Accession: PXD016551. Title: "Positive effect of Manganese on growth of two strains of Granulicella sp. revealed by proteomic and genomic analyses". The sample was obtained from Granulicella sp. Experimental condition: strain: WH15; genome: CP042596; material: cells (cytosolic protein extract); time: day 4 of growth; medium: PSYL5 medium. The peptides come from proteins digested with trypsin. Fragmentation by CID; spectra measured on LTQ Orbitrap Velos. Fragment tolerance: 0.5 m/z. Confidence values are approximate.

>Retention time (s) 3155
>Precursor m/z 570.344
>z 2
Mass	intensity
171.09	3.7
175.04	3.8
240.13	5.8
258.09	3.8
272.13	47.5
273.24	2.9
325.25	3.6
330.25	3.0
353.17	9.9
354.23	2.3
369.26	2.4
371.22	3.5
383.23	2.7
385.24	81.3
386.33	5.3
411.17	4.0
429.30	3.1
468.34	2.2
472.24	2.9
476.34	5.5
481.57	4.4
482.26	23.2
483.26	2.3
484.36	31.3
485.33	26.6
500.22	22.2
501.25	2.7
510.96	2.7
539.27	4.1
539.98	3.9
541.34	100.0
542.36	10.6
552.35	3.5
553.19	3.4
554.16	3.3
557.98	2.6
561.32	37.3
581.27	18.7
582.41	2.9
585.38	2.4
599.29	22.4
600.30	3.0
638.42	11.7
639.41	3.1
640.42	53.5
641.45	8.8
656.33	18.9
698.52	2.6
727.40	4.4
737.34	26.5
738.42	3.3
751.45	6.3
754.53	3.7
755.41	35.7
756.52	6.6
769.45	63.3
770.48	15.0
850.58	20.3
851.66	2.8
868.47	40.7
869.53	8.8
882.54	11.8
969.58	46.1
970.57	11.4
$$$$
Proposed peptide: AVTVEVGVLPR
Match probability: 99%
Theoretical neutral mass: 1138.6710 Da
Bonds covered: 8 of 10
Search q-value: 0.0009
Order not fixed by the main ion series: A1-V2, L9-P10
Annotated peaks: 175.04 -> y1 +R, 385.24 -> y3 +LP, 484.36 -> y4 +V, 541.34 -> y5 +G, 640.42 -> y6 +V, 769.45 -> y7 +E, 868.47 -> y8 +V, 969.58 -> y9 +T, 171.09 -> b2 +AV, 371.22 -> b4 +TV, 500.22 -> b5 +E, 599.29 -> b6 +V, 656.33 -> b7 +G, 755.41 -> b8 +V, 751.45 -> y7-18, 353.17 -> b4-18, 482.26 -> b5-18, 581.27 -> b6-18, 638.42 -> b7-18, 737.34 -> b8-18, 472.24 -> a5, 727.40 -> a8, 272.13 -> y2 or b3, 850.58 -> y8-18 or b9-18, 561.32 -> parent-18(2+), 354.23 -> b4-18 iso1, 386.33 -> y3 iso1, 483.26 -> b5-18 iso1, 501.25 -> b5 iso1, 542.36 -> y5 iso1, 582.41 -> b6-18 iso1, 600.30 -> b6 iso1, 639.41 -> b7-18 iso1, 641.45 -> y6 iso1, 738.42 -> b8-18 iso1, 756.52 -> b8 iso1, 770.48 -> y7 iso1, 869.53 -> y8 iso1, 970.57 -> y9 iso1